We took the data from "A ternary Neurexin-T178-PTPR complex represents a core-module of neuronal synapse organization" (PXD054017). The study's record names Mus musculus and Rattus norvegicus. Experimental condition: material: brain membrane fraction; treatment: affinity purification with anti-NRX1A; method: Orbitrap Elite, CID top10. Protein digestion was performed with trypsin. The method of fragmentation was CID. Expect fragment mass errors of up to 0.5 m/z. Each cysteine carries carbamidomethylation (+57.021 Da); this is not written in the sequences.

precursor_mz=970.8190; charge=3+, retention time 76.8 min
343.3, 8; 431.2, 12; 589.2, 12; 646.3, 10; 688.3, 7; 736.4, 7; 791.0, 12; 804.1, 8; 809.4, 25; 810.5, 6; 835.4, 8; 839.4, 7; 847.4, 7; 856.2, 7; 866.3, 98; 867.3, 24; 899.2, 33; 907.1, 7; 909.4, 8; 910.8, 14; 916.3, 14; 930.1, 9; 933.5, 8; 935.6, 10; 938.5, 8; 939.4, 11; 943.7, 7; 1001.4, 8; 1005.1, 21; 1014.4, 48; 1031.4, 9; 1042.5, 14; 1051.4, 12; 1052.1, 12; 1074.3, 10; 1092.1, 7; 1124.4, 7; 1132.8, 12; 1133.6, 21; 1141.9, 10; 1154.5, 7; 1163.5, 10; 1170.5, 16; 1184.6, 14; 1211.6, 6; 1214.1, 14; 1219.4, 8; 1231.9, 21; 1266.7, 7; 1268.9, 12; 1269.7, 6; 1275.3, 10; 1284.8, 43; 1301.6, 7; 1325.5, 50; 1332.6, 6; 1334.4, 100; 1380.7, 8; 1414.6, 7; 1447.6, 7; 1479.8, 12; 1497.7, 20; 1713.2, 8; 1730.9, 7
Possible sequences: {"FTSIPAAFWYTIVTMTTLGYGDMVPK": "fairly high, 90%"}
Modifications: none
Monoisotopic mass: 2909.4384 Da
Matched intensity: 60%
Bonds covered: 13 of 25
Neutral mass: 2909.435 Da
Order not fixed by the main ion series: F1-I4, P5-A7, W9-Y10, T11-V13, T14-T16, T17-L18, P25-K26
Assignments:
1334.4  b24 2+
866.3  y8
1325.5  b24-H2O 2+
1014.4  b18-H2O 2+
1284.8  b23 2+
809.4  y7
867.3  y8 isotope
1231.9  y22 2+
1497.7  b13
1184.6  b10
916.3  b16 2+
1042.5  b19-H2O 2+
431.2  b4-H2O
589.2  y5
1051.4  b19 2+
791.0  b14-H2O 2+
646.3  y6
1163.5  y11-H2O
1380.7  b12-H2O
835.4  b8
343.3  y3
1219.4  b22 2+
907.1  b16-H2O 2+
688.3  b7
810.5  y7 isotope